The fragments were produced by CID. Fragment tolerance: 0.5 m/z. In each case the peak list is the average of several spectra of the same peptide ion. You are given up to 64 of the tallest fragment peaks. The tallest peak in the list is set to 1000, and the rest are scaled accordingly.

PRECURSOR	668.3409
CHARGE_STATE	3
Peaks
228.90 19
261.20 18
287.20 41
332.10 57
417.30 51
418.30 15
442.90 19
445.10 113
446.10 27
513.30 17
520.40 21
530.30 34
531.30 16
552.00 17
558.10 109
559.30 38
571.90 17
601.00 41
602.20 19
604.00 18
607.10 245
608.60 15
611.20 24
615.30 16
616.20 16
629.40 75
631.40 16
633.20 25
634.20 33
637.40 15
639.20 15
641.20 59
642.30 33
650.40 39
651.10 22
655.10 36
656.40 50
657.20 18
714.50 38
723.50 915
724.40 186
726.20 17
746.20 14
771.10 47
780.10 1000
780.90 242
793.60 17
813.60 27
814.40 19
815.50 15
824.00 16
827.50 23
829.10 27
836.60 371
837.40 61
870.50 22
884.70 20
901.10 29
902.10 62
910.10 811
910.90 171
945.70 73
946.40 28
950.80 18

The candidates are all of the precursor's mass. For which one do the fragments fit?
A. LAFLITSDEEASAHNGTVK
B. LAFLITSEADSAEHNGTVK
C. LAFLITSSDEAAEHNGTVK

A; LAFLITSDEEASAHNGTVK.

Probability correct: 99%
Identified fragments: 332.10: b3, 445.10: b4, 446.10: b4+i, 558.10: b5, 607.10: y17^3, 629.40: y12^2, 641.20: b6-18, 642.30: b6-18+i, 655.10: y6, 723.50: y14^2, 780.10: y15^2, 836.60: y16^2, 910.10: y17^2